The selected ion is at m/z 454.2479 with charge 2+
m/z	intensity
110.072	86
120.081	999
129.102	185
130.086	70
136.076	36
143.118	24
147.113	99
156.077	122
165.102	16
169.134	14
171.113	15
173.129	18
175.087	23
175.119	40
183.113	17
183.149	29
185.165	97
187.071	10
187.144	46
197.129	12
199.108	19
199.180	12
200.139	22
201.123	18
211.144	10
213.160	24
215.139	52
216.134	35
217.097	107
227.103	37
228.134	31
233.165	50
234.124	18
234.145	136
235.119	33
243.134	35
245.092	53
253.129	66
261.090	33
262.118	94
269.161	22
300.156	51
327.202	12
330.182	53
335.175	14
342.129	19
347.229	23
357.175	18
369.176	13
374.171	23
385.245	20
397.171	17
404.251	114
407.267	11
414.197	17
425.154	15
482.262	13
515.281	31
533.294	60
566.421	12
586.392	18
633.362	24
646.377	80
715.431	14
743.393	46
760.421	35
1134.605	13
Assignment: FNLEGLSK, secure, 99%
Precursor error: +0.2 ppm; Intensity explained: 66%; Source protein: Uncharacterized protein LOC118281702 isoform X3 (LOC118281702, A0A9R0DZS5); Protein positions: 301-308; Precursor neutral mass: 906.481 Da
Labelled peaks:
- y1 +K, 147.113
- y2 +S, 234.145
- y3 +L, 347.229
- y4 +G, 404.251
- y5 +E, 533.294
- y6 +L, 646.377
- y7 +N, 760.421
- b2 +FN, 262.118
- y1-H2O, 129.102
- y1-NH3, 130.086
- y2-H2O, 216.134
- y5-H2O, 515.281
- y7-NH3, 743.393
- b2-NH3, 245.092
- a2, 234.124
- internal-GL-CO, 143.118
- internal-GL, 171.113
- internal-LS-CO, 173.129
- internal-LS-H2O, 183.113
- internal-EG, 187.071
- internal-NL-CO, 200.139
- internal-LS, 201.123
- internal-LE-CO, 215.139
- internal-NL, 228.134
- internal-LE, 243.134
- internal-LEG, 300.156
- internal-NLE, 357.175
- internal-NLEG, 414.197
- immonium F, 120.081

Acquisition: Organisms in this study: Spodoptera frugiperda and Trichoplusia ni. The sample: strain: Sf21; material: cells; extract: tryptic peptides, high pH reversed-phase prefractionated; method: MaxQuant Andromeda peak list, HCD FTMS. Digestion was done with trypsin. Multiply charged fragments may be listed at their singly charged m/z, since the data were charge-deconvoluted.